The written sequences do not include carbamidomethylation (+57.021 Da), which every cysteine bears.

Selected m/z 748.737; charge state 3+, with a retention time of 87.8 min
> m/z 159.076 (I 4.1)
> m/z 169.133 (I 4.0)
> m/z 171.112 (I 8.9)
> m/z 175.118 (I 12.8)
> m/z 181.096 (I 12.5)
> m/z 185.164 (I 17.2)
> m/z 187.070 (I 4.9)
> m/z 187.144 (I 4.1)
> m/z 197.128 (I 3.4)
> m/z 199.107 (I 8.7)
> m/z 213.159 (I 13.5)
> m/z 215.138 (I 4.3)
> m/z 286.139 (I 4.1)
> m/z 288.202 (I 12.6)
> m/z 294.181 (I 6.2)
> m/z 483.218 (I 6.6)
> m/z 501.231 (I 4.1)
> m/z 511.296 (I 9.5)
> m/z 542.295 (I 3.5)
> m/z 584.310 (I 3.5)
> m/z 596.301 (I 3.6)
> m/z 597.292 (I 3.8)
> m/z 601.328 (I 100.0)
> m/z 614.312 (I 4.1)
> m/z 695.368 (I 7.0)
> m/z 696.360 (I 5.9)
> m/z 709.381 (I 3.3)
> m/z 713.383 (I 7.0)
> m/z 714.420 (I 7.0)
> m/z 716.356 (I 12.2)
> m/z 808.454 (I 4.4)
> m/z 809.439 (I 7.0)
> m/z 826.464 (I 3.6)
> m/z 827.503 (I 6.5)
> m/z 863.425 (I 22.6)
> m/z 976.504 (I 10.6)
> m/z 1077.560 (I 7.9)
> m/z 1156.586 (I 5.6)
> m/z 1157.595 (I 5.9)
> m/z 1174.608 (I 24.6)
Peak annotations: 175.118 (y1+); 288.202 (y2+); 601.328 (y5+); 716.356 (y6+); 863.425 (y7+); 976.504 (y8+); 1077.560 (y9+); 1174.608 (y10+); 213.159 (b2+); 713.383 (b7+); 826.464 (b8+); 1156.586 (y10-H2O+); 695.368 (b7-H2O+); 696.360 (b7-NH3+); 808.454 (b8-H2O+); 809.439 (b8-NH3+); 185.164 (a2+); 171.112 (internal-PT-CO); 181.096 (internal-PT-H2O); 187.144 (internal-TI-CO); 197.128 (internal-TI-H2O); 199.107 (internal-PT); 215.138 (internal-TI); 286.139 (internal-LDG); 1157.595 (y10-H2O+ isotope)
Peptide candidates:
1. LVLDGNTILMPTIFDPSELR: very strong
Mods: none
Calculated monoisotopic mass: 2243.1872 Da
Explained intensity: 81%
Protein's organism: Phaeodactylum tricornutum
Observed mass: 2243.189 Da
Stretches of unproven order: L1-V2, L3-T7, L9-M10, P16-E18

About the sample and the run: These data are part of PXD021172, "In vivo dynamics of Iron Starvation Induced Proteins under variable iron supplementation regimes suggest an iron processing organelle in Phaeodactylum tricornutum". Sample source (organism): Phaeodactylum tricornutum. Sample details: material: cells. Digested with trypsin. Instrument: Q Exactive Plus.